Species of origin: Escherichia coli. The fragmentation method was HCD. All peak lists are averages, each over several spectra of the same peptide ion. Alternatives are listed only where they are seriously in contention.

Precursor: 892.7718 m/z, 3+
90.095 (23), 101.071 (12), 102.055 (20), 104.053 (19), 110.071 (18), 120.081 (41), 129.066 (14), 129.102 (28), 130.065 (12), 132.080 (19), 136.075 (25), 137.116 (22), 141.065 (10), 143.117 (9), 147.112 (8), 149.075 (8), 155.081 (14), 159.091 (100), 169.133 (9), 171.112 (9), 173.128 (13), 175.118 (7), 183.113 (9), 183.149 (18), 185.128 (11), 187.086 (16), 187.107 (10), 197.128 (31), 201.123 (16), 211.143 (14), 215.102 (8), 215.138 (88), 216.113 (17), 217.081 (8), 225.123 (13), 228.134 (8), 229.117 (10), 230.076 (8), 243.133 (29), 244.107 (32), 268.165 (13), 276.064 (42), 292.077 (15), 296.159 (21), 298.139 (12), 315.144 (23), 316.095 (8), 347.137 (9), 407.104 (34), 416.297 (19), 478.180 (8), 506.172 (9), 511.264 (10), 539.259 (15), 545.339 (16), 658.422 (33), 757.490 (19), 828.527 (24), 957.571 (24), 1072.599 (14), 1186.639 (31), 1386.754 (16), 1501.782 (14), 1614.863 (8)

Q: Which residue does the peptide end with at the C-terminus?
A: Lysine, symbol K.

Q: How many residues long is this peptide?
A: The peptide is 23 residues long.

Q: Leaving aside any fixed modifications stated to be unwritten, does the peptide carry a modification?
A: Yes, specifically carbamidomethylation on C7.

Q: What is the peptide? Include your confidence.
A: ELAGWMC[+57.0215]DVLDSINDEAVIERIK 99%

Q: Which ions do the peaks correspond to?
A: 101.071 int AG-CO, 102.055 a1, 104.053 imm M, 129.066 int AG, 129.102 y1-H2O, 143.117 int AV-CO, 147.112 y1, 159.091 imm W, 171.112 int AV, 173.128 int SI-CO, 183.113 int SI-H2O, 185.128 int LA, 187.107 int DV-CO, 201.123 int SI, 215.102 int DV, 215.138 a2, 216.113 int GW-CO, 225.123 b2-H2O, 228.134 int IN, 229.117 int LD, 230.076 int ND, 243.133 b2, 244.107 int GW, 276.064 int C[+57.0215]D, 292.077 int MC[+57.0215], 296.159 b3-H2O, 315.144 int AGW, 407.104 int MC[+57.0215]D, 416.297 y3, 506.172 int MC[+57.0215]DV, 539.259 b5-H2O, 545.339 y4, 658.422 y5, 757.490 y6, 828.527 y7, 957.571 y8, 1072.599 y9, 1186.639 y10, 1386.754 y12, 1501.782 y13, 1614.863 y14

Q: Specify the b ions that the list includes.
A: b2.

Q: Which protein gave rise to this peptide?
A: Serine hydroxymethyltransferase (glyA, P0A825), residues 381 to 403.